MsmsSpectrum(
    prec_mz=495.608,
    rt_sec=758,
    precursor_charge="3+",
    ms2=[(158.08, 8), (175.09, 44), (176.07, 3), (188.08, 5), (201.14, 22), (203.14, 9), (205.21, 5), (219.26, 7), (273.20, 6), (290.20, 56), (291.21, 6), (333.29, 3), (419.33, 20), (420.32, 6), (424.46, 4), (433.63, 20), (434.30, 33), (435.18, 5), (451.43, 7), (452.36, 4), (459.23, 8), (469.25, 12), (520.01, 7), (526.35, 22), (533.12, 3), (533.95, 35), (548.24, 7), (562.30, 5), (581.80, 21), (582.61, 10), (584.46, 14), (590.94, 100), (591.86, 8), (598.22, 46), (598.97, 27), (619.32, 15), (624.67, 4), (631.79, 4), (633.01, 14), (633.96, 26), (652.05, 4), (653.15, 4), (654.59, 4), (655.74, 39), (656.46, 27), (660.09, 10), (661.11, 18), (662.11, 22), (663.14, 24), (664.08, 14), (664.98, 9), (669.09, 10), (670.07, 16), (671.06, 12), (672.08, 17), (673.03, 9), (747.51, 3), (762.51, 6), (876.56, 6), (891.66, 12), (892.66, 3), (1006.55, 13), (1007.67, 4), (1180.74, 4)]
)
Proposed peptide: [+304.2054]-EK[+304.2054]AEEDR
Chance of being right: 99%
Modified residues: an iTRAQ 8-plex tag on the N-terminus and an iTRAQ 8-plex tag on K2 | Molecular formula: C48[13C]14H105N17[15N]2O22 | Calculated monoisotopic mass: 1483.8092 Da | Share of listed intensity explained: 37% | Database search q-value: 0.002 | Neutral mass: 1483.802 Da | Stretches of unproven order: none
Fragment ions:
y1: 175.09
y2: 290.20
y3: 419.33
y4: 548.24
y5: 619.32
y6^2: 526.35
b1: 434.30
b3^2: 469.25
b4^2: 533.95
b5^2: 598.22
b6^2: 655.74
y1-NH3: 158.08
y2-NH3: 273.20
y3+i: 420.32
b1+i: 435.18

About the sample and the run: Sample source (organism): Rattus rattus. Recorded for this sample: material: INS-1E insulinoma cells; strain: INS-1E. The peptides come from proteins digested with trypsin. Mass spectrometer: LTQ Orbitrap Velos. Fragmentation method: CID. The fragment scans are low resolution (about ±0.5 m/z).